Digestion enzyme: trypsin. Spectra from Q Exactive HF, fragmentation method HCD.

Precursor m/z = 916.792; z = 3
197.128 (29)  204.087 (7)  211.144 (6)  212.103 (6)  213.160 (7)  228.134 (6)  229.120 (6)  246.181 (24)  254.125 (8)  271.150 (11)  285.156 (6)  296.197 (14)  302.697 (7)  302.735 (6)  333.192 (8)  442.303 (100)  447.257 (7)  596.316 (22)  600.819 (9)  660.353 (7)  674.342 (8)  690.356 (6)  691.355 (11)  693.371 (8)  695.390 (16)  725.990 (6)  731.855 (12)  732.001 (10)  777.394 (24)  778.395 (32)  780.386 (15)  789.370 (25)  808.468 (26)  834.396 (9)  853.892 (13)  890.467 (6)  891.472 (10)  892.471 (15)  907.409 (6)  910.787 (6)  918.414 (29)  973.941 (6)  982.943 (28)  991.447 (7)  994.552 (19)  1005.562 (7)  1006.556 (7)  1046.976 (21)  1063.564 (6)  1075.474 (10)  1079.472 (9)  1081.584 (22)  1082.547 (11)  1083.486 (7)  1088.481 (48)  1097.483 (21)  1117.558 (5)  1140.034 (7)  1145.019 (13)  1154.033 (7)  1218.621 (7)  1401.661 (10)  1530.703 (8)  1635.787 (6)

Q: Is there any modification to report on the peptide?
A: No, none to report.

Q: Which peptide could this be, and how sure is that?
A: NRPIDVIWSHEDDEEEQTIPVVK
Confidence in the match: confident

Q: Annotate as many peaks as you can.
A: 442.303: y4 | 1088.481: b18-18^2 | 197.128: internal PV | 918.414: b15^2 | 982.943: b16^2 | 808.468: b7 | 789.370: b13^2 | 246.181: y2 | 596.316: b5 | 1081.584: b9 | 1097.483: b18^2 | 1046.976: b17^2 | 994.552: b8 | 695.390: b6 | 296.197: internal PVV | 1145.019: b19-18^2 | 853.892: b14^2 | 731.855: b12^2 | 271.150: b2 | 1401.661: y12 | 834.396: y14^2 | 600.819: b10-18^2 | 254.125: b2-17 | 674.342: b11^2 | 1530.703: y13 | 213.160: internal VI | 1218.621: b10 | 1154.033: b19^2 | 973.941: b16-18^2 | 211.144: internal PI | 1063.564: b9-18 | 910.787: precursor-18^3 | 229.120: internal ID